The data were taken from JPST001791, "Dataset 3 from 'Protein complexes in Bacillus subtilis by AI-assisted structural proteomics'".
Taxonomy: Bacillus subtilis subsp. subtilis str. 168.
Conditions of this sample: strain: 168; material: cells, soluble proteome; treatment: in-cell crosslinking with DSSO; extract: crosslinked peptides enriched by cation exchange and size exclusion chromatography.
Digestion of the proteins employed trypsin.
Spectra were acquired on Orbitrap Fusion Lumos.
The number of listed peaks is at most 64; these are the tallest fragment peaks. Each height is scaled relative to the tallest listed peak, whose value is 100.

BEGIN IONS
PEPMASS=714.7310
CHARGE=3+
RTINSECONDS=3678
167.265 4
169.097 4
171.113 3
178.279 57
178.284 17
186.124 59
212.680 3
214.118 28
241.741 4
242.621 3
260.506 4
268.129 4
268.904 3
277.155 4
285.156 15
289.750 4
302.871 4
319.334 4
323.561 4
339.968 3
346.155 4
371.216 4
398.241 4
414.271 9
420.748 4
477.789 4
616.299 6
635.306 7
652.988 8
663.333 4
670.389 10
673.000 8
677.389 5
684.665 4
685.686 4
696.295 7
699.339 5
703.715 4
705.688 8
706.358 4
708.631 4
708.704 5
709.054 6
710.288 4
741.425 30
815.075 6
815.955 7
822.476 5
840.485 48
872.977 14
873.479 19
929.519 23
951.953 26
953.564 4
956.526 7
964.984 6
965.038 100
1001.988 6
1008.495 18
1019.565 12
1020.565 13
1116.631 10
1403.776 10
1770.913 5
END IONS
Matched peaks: 840.485 (y7) | 420.748 (y7^2) | 953.564 (y8) | 1116.631 (y9) | 1403.776 (y12) | 815.955 (y14^2) | 872.977 (y15^2) | 929.519 (y16^2) | 965.038 (y17^2) | 214.118 (b2) | 285.156 (b3) | 398.241 (b4) | 822.476 (y7-18) | 956.526 (y17-17^2) | 268.129 (b3-17) | 186.124 (a2) | 709.054 (prec-17^3) | 171.113 (VA internal) | 277.155 (YI internal) | 873.479 (y15^2 M+1)
Proposed peptides:
  NVALNNLTSVYIPPIKEEK (prob. 90%)
Bond coverage: 8 of 18; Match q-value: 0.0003; Protein's organism: Bacillus subtilis; Order not fixed by the main ion series: N1-V2, N6-L7, T8-V10, P13-K19